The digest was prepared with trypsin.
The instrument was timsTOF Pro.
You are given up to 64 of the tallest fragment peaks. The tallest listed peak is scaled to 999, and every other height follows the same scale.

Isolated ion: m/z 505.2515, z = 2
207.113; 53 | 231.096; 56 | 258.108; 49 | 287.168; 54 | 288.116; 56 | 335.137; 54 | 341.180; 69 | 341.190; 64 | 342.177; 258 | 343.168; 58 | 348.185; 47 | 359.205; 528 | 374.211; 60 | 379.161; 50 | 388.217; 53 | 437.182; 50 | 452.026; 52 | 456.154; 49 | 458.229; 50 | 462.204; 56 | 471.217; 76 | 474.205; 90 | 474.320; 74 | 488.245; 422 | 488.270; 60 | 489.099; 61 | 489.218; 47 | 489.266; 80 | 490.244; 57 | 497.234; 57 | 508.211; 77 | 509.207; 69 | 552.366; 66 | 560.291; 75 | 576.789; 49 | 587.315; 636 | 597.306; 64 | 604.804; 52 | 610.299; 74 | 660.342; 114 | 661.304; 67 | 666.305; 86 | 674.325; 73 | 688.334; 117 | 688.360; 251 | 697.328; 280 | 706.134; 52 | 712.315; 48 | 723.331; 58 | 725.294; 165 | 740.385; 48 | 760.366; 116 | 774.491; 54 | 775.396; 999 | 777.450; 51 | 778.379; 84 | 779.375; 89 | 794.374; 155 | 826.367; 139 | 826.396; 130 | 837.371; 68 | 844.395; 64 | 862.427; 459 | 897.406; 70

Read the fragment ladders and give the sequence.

The precursor appears at m/z 505.2515 with charge 2+; its neutral mass is 1008.488 Da.

y ions, from the C-terminus, starting at water plus a proton (19.018):
y ion 359.205: +340.187 = an unassigned stretch
y ion 488.245: +129.040 = E
y ion 587.315: +99.070 = V
y ion 688.360: +101.045 = T
y ion 775.396: +87.036 = S
y ion 862.427: +87.031 = S
Final y -> MH+: 147.07 = F

Combined: FSSTVE<gap 340.187>. These steps give only the mass of each gap.

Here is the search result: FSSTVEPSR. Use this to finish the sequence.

340.187: PSR, 340.186 by calculation
Its calculated mass is 1008.488 Da, and the precursor gives 1008.488.

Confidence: 0.99
Fragment assignments: {"y3": 359.21, "y4": 488.25, "y5": 587.32, "y6": 688.36, "y7": 775.40, "y8": 862.43, "y3-18": 341.19, "y3-17": 342.18, "y4-17": 471.22, "a2": 207.11}